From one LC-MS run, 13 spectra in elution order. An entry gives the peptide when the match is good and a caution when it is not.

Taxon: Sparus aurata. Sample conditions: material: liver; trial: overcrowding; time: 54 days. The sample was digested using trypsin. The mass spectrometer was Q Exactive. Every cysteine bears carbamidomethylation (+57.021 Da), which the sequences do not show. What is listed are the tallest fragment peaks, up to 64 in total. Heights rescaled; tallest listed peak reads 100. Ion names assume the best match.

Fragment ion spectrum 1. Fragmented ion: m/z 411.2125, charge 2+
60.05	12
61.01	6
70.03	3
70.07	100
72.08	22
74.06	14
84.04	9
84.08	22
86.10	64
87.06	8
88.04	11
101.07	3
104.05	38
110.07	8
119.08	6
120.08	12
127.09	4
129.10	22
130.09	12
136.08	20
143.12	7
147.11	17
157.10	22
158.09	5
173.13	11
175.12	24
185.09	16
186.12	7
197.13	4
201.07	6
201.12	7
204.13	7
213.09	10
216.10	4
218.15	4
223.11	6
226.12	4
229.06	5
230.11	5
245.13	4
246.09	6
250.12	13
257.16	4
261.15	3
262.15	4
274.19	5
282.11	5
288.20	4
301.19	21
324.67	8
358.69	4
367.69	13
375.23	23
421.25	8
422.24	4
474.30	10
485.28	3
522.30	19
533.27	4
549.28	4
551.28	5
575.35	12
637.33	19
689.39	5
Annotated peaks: a1 (60.05), P immonium (70.07), V immonium (72.08), T immonium (74.06), D immonium (88.04), F immonium (120.08), a2 (157.10), y1-NH3 (158.09), y1 (175.12), b2 (185.09), y2-NH3 (257.16), y2 (274.19), b3-H2O (282.11), y6-H2O(2+) (358.69), y6(2+) (367.69), y3 (421.25), y4 (522.30), y5 (637.33)
Peptide call: SPDTFVR - 95%
Elemental formula: C36H56N10O12; Share of listed intensity explained: 41%; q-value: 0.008; Organism: Sparus aurata

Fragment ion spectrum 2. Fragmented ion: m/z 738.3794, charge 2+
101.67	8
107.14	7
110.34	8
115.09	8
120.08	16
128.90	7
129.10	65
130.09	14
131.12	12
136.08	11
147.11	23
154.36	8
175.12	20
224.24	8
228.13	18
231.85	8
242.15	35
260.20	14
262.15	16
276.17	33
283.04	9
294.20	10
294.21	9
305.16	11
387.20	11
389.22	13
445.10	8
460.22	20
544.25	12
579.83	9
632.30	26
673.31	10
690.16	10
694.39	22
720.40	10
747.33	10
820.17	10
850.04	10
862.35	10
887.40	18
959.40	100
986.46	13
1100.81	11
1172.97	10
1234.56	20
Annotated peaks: none
Peptide call: none found

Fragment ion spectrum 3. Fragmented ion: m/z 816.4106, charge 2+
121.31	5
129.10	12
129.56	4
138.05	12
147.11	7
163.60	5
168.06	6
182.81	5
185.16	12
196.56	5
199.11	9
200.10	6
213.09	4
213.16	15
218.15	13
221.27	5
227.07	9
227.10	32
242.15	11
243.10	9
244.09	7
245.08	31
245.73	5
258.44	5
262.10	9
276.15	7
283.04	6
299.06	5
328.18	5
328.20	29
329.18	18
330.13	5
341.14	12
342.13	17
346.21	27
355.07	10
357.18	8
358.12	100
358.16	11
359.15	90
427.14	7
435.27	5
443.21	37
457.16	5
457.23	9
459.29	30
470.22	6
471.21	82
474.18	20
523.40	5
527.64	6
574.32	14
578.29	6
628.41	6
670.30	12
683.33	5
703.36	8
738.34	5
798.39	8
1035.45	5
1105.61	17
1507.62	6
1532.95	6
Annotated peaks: none
Peptide call: unassigned

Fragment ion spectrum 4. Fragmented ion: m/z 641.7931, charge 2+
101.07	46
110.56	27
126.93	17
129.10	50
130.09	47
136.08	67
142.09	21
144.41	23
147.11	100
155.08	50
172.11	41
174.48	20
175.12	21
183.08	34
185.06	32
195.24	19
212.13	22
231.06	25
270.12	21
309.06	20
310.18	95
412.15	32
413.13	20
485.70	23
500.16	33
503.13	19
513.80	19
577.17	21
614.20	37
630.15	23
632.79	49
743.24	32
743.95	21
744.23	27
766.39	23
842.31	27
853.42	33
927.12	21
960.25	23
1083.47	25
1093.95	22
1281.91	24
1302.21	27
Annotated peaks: a1 (101.07), y1-H2O (129.10), y1-NH3 (130.09), Y immonium (136.08), y1 (147.11), a2 (172.11), b2-NH3 (183.08), internal DD (231.06), y2 (310.18), b4-H2O (412.15), b4-NH3 (413.13), b5-NH3 (500.16), b6-H2O (614.20), p-H2O(2+) (632.79), b7-H2O (743.24), b7-NH3 (744.23), y6 (766.39), b8-H2O (842.31), y7 (853.42), y9 (1083.47)
Peptide call: QADDSDEVIYK - 95%
Elemental formula: C54H83N13O23; Share of listed intensity explained: 61%; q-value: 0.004; Organism: Sparus aurata

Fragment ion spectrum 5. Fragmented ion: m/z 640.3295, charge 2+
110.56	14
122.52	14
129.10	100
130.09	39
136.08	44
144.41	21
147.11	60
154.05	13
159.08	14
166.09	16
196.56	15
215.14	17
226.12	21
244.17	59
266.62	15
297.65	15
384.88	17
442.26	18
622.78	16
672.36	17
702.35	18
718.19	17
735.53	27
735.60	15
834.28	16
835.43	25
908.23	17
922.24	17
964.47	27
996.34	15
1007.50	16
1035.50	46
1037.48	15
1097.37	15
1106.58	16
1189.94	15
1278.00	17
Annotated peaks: none
Peptide call: unassigned

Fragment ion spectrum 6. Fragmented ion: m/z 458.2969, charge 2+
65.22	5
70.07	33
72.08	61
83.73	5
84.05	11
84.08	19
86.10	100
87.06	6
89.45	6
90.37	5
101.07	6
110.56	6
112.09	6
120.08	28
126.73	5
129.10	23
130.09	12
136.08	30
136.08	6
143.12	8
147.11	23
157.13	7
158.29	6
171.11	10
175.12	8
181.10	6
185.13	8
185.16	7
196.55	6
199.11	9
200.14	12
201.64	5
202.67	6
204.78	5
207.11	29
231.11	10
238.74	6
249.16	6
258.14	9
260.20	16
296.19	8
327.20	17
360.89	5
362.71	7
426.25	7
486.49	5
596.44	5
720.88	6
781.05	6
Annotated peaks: none
Peptide call: no reliable match

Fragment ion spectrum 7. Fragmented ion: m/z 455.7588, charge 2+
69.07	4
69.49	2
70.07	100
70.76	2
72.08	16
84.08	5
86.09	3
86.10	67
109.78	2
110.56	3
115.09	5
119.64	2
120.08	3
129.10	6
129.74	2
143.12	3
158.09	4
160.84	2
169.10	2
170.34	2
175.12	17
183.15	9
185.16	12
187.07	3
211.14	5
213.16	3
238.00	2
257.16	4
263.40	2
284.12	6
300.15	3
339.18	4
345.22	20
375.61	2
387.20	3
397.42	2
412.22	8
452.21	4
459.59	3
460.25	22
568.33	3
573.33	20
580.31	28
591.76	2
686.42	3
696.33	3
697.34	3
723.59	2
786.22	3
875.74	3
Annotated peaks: none
Peptide call: not identified
Some peaks fit a peptide that may have been co-isolated: KPEGPAPIIDAVR (3+, m/z 454.93): y1 (175.12), y3 (345.22), b4 (412.22), y4 (460.25), y5 (573.33), b6 (580.31), y6 (686.42)

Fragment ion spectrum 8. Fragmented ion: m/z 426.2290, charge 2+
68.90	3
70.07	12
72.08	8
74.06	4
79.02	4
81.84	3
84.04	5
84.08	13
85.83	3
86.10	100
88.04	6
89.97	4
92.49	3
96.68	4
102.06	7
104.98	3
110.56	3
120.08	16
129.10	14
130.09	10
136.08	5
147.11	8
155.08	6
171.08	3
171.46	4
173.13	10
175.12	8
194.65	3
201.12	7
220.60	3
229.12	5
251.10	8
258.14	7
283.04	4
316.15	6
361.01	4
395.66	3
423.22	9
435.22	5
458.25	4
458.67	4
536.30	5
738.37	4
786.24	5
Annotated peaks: E-H2O immonium (84.04), K-NH3 immonium (84.08), L/I immonium (86.10), D immonium (88.04), E immonium (102.06), F immonium (120.08), y1-H2O (129.10), y1-NH3 (130.09), y1 (147.11), a2 (173.13), b2 (201.12), internal DL (229.12), y2-H2O (258.14), b3 (316.15), y3 (423.22), y4 (536.30), y6 (738.37)
Peptide call: LSDLFEK - 70%; alternatively anything else - 30%

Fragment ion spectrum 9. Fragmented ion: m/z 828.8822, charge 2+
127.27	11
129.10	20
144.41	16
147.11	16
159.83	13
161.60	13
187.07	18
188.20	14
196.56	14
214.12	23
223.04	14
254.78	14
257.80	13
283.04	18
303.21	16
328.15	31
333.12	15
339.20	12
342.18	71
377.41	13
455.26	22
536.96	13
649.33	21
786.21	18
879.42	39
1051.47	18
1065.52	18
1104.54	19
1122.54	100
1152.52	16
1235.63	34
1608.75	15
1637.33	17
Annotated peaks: none
Peptide call: no peptide assigned

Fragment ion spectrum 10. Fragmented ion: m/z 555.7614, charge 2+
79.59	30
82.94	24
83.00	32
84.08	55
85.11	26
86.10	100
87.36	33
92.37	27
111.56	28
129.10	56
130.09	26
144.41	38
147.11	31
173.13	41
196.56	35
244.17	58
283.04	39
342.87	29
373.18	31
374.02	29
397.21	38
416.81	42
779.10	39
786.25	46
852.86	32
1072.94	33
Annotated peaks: none
Peptide call: unassigned

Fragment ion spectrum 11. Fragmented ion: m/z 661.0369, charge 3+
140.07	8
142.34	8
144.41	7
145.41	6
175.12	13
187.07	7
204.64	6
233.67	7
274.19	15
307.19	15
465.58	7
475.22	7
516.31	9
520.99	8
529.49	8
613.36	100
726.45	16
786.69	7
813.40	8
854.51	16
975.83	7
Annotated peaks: none
Peptide call: not identified

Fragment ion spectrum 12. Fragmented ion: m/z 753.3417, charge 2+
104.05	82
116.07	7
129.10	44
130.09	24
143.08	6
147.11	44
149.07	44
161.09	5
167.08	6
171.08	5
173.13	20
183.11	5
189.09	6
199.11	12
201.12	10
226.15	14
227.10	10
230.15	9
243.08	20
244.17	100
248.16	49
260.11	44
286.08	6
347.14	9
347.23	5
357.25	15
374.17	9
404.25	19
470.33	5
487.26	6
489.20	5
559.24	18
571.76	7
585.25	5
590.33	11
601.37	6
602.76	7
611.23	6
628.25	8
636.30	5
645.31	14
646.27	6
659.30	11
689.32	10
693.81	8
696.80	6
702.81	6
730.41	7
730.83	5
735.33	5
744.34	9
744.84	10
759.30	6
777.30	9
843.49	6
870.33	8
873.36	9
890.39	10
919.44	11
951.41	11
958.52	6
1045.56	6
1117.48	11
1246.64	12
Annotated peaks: none
Peptide call: not identified
Some peaks fit a peptide that may have been co-isolated: MQSNSDLEMLIPK (2+, m/z 753.37): y1 (147.11), y2 (244.17), b2 (260.11), b3 (347.14), y3 (357.25), y4 (470.33), y5 (601.37), y6 (730.41), y9 (1045.56), y11 (1246.64)

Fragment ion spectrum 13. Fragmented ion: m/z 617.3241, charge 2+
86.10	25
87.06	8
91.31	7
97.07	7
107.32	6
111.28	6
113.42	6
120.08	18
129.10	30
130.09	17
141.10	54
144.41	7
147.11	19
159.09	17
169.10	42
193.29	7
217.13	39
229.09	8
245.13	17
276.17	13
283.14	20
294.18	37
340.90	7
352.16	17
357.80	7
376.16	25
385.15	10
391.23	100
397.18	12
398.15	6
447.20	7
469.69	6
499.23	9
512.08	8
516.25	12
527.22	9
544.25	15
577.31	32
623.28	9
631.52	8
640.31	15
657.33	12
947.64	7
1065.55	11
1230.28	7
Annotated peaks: none
Peptide call: unidentified